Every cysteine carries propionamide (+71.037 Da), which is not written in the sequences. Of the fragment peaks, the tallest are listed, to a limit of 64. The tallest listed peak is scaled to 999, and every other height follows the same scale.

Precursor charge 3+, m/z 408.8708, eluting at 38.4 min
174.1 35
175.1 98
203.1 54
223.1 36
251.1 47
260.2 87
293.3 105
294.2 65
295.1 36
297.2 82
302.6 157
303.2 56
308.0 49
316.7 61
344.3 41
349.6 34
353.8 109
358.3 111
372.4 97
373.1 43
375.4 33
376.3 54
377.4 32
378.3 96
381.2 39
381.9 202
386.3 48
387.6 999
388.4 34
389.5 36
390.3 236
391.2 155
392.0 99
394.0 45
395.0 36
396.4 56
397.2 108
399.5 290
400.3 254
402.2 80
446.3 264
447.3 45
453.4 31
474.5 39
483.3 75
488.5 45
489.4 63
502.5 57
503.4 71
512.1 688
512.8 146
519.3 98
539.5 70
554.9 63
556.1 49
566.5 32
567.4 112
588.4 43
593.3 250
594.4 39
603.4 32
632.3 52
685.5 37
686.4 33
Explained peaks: y2 = 260.2 | y4 = 446.3 | y5 = 593.3 | y5^2+ = 297.2 | y6^2+ = 353.8 | b4 = 519.3 | b5 = 632.3 | b6^2+ = 390.3 | y4 isotope = 447.3 | y5 isotope = 594.4
Call: M(+15.99)KENIM(+15.99)GELK (prob. 99%)
Share of listed intensity explained: 19%
Backbone bonds with an ion: 4 of 9
Protein's organism: Clostridioides difficile
Residues the ladder does not order: M1-N4, G7-E8, L9-K10

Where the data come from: organism=Clostridioides difficile 630. Recorded for this sample: strain: 630Δerm; material: cells; extract: cytosolic protein fraction; medium: brain heart infusion (BHI) complex medium; time: late exponential phase; internal standard: 15N-labelled cells grown on 15N-CDCM. The peptides come from proteins digested with trypsin. These are CID spectra acquired on LTQ Orbitrap Velos. The fragment scans are low resolution (about ±0.5 m/z).